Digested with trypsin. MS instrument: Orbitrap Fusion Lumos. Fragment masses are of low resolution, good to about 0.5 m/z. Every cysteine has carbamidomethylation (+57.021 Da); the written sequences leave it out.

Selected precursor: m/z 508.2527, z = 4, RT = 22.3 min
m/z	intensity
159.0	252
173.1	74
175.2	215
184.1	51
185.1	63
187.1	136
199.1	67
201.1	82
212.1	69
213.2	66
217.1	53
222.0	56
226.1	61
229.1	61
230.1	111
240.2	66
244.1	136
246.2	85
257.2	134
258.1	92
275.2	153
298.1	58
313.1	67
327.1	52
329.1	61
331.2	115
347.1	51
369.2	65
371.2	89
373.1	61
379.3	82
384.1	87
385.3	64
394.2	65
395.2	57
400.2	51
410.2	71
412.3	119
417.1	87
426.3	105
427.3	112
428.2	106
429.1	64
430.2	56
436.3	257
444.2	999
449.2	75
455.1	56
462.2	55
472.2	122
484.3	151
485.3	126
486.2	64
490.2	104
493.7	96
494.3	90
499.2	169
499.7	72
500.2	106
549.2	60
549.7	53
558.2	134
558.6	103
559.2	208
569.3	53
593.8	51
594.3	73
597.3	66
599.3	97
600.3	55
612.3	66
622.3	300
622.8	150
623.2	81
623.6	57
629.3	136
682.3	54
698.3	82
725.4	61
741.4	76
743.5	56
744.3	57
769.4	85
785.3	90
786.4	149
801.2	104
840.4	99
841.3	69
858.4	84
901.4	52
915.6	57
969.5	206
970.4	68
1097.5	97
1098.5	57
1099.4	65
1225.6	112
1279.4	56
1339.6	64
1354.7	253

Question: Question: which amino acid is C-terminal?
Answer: The residue is lysine (K).

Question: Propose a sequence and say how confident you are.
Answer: GGESVNDQGAEDQRQALKK
Reliability: 0.99

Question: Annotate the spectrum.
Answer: {"b3-H2O+": 226.1, "y4++": 230.1, "b3+": 244.1, "y2-H2O+": 257.2, "y2+": 275.2, "b4-H2O+": 313.1, "b4+": 331.2, "y7++": 436.3, "y9++": 558.2, "y10++": 593.8, "y11++": 622.3, "y6+": 743.5, "b15++": 786.4, "y14++": 801.2, "y8-NH3+": 969.5, "y8-NH3+ isotope": 970.4}

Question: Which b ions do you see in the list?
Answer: b3, b4 and b15.

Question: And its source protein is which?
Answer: Chaperone protein ClpB (clpB, P63285), residues 145 to 163.

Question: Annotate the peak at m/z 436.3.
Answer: Ion y7++ is the peak at m/z 436.3: the last 7 residues (QRQALKK), charge 2+.

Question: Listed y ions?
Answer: y2, y4, y6, y7, y9, y10, y11 and y14.